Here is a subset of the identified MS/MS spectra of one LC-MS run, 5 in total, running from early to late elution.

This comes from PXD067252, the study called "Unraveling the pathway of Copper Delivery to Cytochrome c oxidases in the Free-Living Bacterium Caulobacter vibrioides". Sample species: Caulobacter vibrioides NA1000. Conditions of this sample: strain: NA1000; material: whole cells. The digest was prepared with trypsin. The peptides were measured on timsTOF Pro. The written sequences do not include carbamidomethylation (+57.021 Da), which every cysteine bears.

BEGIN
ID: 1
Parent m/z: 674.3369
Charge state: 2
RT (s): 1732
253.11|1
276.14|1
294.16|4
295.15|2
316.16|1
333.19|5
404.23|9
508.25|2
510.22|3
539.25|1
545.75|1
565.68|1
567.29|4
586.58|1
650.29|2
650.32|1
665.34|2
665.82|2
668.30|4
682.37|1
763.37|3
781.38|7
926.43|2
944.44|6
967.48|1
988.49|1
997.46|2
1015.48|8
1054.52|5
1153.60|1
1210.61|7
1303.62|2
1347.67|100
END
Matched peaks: 333.19: y2; 404.23: y3; 567.29: y4; 967.48: y8; 1054.52: y9; 1210.61: y11; 294.16: b3; 510.22: b5; 668.30: b7; 781.38: b8; 944.44: b9; 1015.48: b10; 508.25: b10++; 316.16: y2-NH3; 276.14: b3-H2O; 650.29: b7-H2O; 763.37: b8-H2O; 926.43: b9-H2O; 997.46: b10-H2O; 665.34: precursor-H2O++; 665.82: precursor-NH3++; 1347.67: precursor
Peptide: HGVSEGTIYAWK
Posterior probability: 99%
Error: -2.0 ppm
Protein match: Transposase (CCNA_00548, A0A0H3CAT5)
Residues: 31-42

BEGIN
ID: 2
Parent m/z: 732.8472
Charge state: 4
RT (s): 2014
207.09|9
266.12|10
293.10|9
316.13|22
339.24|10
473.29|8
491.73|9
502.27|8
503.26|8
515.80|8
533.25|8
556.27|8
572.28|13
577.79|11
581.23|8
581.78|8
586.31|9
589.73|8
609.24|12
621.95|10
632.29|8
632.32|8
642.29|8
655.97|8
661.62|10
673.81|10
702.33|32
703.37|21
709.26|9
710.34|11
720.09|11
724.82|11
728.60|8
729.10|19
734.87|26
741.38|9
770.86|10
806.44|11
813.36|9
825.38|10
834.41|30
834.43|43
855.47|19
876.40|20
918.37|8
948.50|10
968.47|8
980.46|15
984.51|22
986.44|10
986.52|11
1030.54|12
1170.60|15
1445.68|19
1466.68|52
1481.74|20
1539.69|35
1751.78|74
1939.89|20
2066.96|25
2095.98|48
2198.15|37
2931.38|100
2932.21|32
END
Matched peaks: 473.29: y4; 703.37: y6; 834.41: y7; 572.28: y10++; 1539.69: y14; 1751.78: y16; 876.40: y16++; 834.43: b8; 1030.54: b10-H2O; 1939.89: b19-H2O; 728.60: precursor-NH3++++
Peptide: GAFRPTFGLTEPDHGSDATHMETQAVR
Posterior probability: 90%
Error: -0.8 ppm
Protein match: Acyl-CoA dehydrogenase (CCNA_03567, A0A0H3CCJ4)
Residues: 148-174

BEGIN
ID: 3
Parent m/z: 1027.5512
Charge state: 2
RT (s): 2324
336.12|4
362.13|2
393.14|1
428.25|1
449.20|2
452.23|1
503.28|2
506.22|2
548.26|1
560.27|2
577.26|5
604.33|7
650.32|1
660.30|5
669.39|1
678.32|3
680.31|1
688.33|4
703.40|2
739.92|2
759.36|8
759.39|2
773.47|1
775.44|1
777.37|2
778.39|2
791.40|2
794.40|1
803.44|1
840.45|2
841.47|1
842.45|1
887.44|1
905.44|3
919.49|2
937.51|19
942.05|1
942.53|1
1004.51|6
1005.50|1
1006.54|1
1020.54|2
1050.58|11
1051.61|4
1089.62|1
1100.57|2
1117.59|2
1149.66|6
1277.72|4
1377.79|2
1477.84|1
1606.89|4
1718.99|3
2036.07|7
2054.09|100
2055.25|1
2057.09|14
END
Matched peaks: 503.28: y4; 604.33: y5; 703.40: y6; 840.45: y7; 937.51: y8; 1050.58: y9; 1149.66: y10; 1277.72: y11; 1477.84: y13; 803.44: y15++; 1718.99: y16; 336.12: b3; 449.20: b4; 506.22: b5; 577.26: b6; 678.32: b7; 777.37: b8; 905.44: b9; 1004.51: b10; 1117.59: b11; 919.49: y8-H2O; 660.30: b7-H2O; 759.36: b8-H2O; 887.44: b9-H2O; 1100.57: b11-NH3; 650.32: a7; 2054.09: precursor; 428.25: TVQV internal
Peptide: GDYLGATVQVIPHVTNEIK
Posterior probability: 99%
Error: +1.7 ppm
Protein match: CTP synthase (pyrG, B8GW64)
Residues: 105-123

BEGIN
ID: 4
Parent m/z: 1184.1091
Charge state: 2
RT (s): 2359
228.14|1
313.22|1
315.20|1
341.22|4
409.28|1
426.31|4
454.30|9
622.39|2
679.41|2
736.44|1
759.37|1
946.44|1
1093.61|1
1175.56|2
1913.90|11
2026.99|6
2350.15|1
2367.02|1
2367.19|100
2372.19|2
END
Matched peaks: 759.37: y7; 1913.90: y21; 2026.99: y22; 228.14: b3; 341.22: b4; 454.30: b5; 622.39: b7; 679.41: b8; 736.44: b9; 1093.61: b14; 313.22: a4; 426.31: a5; 2367.19: precursor
Peptide: GGLILPAGGGATGATLDADCLGNPAK
Posterior probability: 90%
Error: +5.8 ppm
Protein match: Cytochrome c family protein (CCNA_00593, A0A0H3C5U3)
Residues: 222-247

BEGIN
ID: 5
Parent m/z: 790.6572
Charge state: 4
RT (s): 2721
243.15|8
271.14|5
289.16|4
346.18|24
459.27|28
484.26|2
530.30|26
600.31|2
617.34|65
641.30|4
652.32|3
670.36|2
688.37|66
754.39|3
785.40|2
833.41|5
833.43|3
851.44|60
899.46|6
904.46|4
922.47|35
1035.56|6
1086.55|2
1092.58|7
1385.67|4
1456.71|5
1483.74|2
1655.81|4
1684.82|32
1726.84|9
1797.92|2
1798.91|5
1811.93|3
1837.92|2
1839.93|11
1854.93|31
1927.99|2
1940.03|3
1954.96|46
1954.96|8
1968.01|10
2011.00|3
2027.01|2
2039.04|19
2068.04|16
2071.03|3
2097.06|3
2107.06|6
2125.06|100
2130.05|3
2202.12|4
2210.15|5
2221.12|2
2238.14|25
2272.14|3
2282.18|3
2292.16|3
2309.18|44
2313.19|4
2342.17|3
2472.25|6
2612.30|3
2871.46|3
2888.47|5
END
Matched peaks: 289.16: y3; 346.18: y4; 459.27: y5; 530.30: y6; 617.34: y7; 688.37: y8; 851.44: y9; 922.47: y10; 1035.56: y11; 1092.58: y12; 271.14: b4; 641.30: b7; 754.39: b8; 1655.81: b17; 1726.84: b18; 1839.93: b19; 1954.96: b20; 652.32: b20+++; 2068.04: b21; 2125.06: b22; 2238.14: b23; 2309.18: b24; 2472.25: b25; 2871.46: b30; 600.31: y7-NH3; 670.36: y8-H2O; 833.43: y9-H2O; 904.46: y10-H2O; 2107.06: b22-H2O; 2221.12: b23-NH3; 2292.16: b24-NH3; 2612.30: b27-H2O; 243.15: a4; 1811.93: a19; 2097.06: a22; 2210.15: a23; 484.26: PCLI internal
Peptide: GGGVPCLIAVHHNATGNALDLGLAYASAIGGGR
Posterior probability: 99%
Error: -1.5 ppm
Protein match: Ketol-acid reductoisomerase (NADP(+)) (ilvC, B8GXW2)
Residues: 144-176